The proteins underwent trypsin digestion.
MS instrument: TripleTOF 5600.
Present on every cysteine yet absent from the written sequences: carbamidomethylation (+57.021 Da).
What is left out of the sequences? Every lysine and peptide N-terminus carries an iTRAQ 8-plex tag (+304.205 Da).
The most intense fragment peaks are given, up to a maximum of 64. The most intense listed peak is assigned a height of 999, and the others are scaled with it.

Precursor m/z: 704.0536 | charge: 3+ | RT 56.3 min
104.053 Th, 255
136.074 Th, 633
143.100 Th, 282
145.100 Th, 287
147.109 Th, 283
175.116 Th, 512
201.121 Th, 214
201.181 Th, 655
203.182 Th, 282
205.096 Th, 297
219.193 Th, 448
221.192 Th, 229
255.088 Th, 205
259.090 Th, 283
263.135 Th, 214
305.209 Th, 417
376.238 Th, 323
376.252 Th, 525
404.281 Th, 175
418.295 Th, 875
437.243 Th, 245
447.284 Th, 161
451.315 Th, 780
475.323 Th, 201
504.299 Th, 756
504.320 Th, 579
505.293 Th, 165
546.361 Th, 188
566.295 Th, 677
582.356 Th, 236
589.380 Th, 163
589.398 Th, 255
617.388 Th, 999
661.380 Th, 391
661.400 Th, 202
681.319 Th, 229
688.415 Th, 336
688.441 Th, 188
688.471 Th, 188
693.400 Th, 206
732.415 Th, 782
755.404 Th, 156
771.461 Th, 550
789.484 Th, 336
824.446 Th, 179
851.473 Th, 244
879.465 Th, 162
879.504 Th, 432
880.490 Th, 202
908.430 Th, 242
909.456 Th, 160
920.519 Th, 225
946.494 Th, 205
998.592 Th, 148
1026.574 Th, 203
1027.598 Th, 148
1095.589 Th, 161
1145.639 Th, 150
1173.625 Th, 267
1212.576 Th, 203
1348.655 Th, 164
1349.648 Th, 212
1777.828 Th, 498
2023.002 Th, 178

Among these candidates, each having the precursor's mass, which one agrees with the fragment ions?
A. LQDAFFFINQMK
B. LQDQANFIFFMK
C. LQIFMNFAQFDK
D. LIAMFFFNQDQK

A, namely LQDAFFFINQMK.

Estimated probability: 0.99
Assignments:
451.315	y1
582.356	y2
824.446	y4
418.295	b1
546.361	b2
661.380	b3
732.415	b4
879.504	b5
1026.574	b6
1173.625	b7
693.400	y3-17
920.519	y5-17
104.053	immonium M
305.209	whole tag